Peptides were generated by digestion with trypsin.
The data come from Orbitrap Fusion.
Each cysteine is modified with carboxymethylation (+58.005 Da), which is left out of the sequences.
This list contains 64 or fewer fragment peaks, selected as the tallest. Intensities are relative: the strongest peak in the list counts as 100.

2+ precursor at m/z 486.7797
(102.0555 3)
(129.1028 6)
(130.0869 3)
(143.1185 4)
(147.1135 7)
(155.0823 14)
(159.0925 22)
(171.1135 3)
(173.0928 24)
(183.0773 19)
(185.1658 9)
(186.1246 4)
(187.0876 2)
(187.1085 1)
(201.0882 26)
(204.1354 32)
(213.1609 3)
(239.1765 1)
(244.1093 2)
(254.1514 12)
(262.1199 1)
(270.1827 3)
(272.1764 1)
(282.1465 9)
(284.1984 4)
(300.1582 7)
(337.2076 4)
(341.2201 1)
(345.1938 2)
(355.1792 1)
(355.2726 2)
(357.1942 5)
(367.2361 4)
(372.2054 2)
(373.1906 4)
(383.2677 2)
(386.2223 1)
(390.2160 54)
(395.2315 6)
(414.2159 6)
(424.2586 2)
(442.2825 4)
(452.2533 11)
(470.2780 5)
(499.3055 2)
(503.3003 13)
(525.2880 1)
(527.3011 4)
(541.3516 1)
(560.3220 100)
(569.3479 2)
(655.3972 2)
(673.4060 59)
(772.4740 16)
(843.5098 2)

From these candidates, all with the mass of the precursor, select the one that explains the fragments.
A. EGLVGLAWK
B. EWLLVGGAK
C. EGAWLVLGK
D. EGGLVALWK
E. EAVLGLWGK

E, i.e. EAVLGLWGK. Matched b and y ions by option: 5 for A, 2 for B, 3 for C, 2 for D and 11 for E.

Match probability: 0.99
Annotation: a1 at 102.0555, y1-H2O at 129.1028, y1-NH3 at 130.0869, internal-AV-CO at 143.1185, y1 at 147.1135, Imm-W at 159.0925, internal-AV at 171.1135, a2 at 173.0928, b2-H2O at 183.0773, internal-VL-CO at 185.1658, y2-H2O at 186.1246, y2-NH3 at 187.1085, b2 at 201.0882, y2 at 204.1354, internal-VL at 213.1609, internal-WG at 244.1093, internal-VLG at 270.1827, b3-H2O at 282.1465, internal-AVL at 284.1984, b3 at 300.1582, y6^2 at 337.2076, internal-AVLG at 341.2201, internal-GLW at 357.1942, y3-H2O at 372.2054, y3-NH3 at 373.1906, internal-VLGL at 383.2677, y3 at 390.2160, b4-H2O at 395.2315, internal-GLWG at 414.2159, b5-H2O at 452.2533, internal-LGLW at 470.2780, y4 at 503.3003, y5 at 560.3220, y6 at 673.4060, y7 at 772.4740, y8 at 843.5098